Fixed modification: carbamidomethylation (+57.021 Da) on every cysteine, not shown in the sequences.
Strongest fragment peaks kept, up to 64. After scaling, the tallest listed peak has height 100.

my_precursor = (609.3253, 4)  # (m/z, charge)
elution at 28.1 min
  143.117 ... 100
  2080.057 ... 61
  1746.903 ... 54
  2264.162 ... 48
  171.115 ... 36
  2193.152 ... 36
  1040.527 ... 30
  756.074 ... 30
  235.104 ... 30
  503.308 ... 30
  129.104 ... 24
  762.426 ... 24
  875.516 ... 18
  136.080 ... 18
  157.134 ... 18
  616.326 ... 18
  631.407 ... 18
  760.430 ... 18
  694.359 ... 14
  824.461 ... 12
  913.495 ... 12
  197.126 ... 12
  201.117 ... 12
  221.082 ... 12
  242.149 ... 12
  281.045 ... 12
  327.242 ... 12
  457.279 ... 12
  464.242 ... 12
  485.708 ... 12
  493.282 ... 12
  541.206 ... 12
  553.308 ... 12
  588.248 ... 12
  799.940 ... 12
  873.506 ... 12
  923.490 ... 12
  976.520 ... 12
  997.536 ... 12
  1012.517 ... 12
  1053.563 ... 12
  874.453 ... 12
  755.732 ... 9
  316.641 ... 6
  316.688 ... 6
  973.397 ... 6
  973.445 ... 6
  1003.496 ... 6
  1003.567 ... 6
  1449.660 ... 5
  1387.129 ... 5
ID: GLAISFVGSKEDEEVLEKIQSR
Match probability: 90%
Could also be: -
Mods: none
Theoretical neutral mass: 2433.2751 Da
Precursor error: -1.2 ppm
Backbone bonds with an ion: 7 of 21
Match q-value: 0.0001
Peak identities: 760.43: y6+, 873.51: y7+, 1746.90: y15+, 923.49: y16++, 2080.06: y18+, 1040.53: y18++, 2193.15: y19+, 2264.16: y20+, 171.12: b2+, 242.15: b3+, 143.12: a2+, 457.28: int. KIQS

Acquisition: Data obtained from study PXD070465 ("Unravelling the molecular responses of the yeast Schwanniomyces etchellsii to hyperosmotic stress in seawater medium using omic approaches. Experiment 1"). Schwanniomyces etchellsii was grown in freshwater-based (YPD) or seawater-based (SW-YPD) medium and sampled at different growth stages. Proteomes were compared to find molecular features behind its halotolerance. Conditions of this sample: organism: Schwanniomyces etchellsii; strain: CECT 11406; material: yeast cells. The digest was prepared with trypsin. Instrument = TripleTOF 6600+.